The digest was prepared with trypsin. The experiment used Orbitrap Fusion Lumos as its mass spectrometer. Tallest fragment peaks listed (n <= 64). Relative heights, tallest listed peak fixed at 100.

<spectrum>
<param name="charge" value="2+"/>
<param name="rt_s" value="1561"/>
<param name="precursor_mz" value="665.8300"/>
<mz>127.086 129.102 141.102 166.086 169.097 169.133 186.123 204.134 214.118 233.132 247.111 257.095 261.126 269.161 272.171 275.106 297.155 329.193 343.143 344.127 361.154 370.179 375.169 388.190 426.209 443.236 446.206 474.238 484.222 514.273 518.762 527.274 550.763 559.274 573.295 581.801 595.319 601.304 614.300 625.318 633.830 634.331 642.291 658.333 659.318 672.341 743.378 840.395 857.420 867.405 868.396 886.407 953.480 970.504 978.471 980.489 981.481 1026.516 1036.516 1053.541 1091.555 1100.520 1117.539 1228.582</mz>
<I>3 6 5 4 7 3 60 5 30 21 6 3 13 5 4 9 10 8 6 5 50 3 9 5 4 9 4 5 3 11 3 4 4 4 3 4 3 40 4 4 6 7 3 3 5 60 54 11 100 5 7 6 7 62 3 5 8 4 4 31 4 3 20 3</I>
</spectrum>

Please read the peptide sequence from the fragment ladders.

With a charge of 2+, the precursor at m/z 665.8300 amounts to 1329.645 Da as a neutral molecule.

We read the y series from the C-terminus, starting from water plus a proton (19.018):
y2 272.171: +253.153 = a gap (could be P + R, in either order)
y3 329.193: +57.022 = G
y4 443.236: +114.043 = N
y5 514.273: +71.037 = A
y6 601.304: +87.031 = S
y7 672.341: +71.037 = A
y8 743.378: +71.037 = A
y9 857.420: +114.042 = N
y10 970.504: +113.084 = L/I
y11 1117.539: +147.035 = M(+15.99)
Difference between MH+ and the last y ion: 213.11 = a gap (could be G + R, or N + V, in either order)

b series from the N-terminal end, starting value H+ (1.007):
b2 214.118: +213.111 = a gap (could be G + R, or N + V, in either order)
b3 361.154: +147.036 = M(+15.99)
b4 474.238: +113.084 = L/I
b6 659.318: +185.080 = a gap (could be A + N, or G + Q, in either order)

That gives <213.111>M[Oxidation]LNAASANG<253.153>; these steps do not settle the rest. I and L are not distinguished.

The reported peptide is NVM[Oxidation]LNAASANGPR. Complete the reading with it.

213.111 = NV (calculated 213.111)
253.153 = PR (calculated 253.154)
Peptide mass: 1329.646 Da (calculated).

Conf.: near certain
Assignments: 186.123 a(2), 214.118 b(2), 233.132 internal M[Oxidation]L-CO, 247.111 internal VM[Oxidation], 261.126 internal M[Oxidation]L, 272.171 y(2), 297.155 b(3)-CH4SO, 329.193 y(3), 343.143 b(3)-H2O, 344.127 b(3)-NH3, 361.154 b(3), 375.169 internal M[Oxidation]LN, 426.209 y(4)-NH3, 443.236 y(4), 446.206 internal M[Oxidation]LNA, 474.238 b(4), 514.273 y(5), 527.274 y(11)-CH4SO++, 550.763 y(11)-NH3++, 559.274 y(11)++, 595.319 b(6)-CH4SO, 601.304 y(6), 633.830 parent-CH4SO++, 634.331 parent-CH4SO++ M+1, 642.291 b(6)-NH3, 659.318 b(6), 672.341 y(7), 743.378 y(8), 840.395 y(9)-NH3, 857.420 y(9), 953.480 y(10)-NH3, 970.504 y(10), 1053.541 y(11)-CH4SO, 1100.520 y(11)-NH3, 1117.539 y(11)